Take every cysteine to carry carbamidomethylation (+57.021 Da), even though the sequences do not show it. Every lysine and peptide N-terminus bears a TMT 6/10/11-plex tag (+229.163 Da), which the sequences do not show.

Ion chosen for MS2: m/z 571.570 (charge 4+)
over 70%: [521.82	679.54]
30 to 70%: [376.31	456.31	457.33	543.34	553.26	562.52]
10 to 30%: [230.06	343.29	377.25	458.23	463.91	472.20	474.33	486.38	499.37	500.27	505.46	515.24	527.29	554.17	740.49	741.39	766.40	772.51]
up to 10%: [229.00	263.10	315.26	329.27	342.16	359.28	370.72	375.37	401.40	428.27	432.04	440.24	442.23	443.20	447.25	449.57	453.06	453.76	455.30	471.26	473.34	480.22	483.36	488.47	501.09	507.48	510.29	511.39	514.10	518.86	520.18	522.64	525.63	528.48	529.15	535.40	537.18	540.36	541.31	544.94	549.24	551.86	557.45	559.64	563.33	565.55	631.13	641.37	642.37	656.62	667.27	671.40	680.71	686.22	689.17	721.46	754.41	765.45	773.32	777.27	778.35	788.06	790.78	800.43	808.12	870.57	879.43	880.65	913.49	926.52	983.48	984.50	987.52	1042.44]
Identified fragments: {"376.31": "y1", "505.46": "y2", "472.20": "y5^2", "679.54": "y9^2", "772.51": "y10^2", "343.29": "b1", "442.23": "b2", "641.37": "b4", "740.49": "b5", "315.26": "a1", "926.52": "b6 or y5-17", "377.25": "y1 iso1", "443.20": "b2 iso1", "741.39": "b5 iso1"}
Proposed sequence: IVAQVWPFLGQYM(ox)EK
ID confidence: 99%
Mods: oxidation on M13
Monoisotopic mass: 2282.2539 Da
Cleavages seen: 8 of 14
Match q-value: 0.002
Protein: Extended synaptotagmin-1 (ESYT1, Q9BSJ8)
Neutral mass: 2282.251 Da

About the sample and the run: Biological source: Homo sapiens. Conditions of this sample: fraction: 17. Digest: trypsin. The fragmentation method was CID, and the measurements were made on Orbitrap Fusion Lumos. MS2 resolution: low (0.5 m/z tolerance).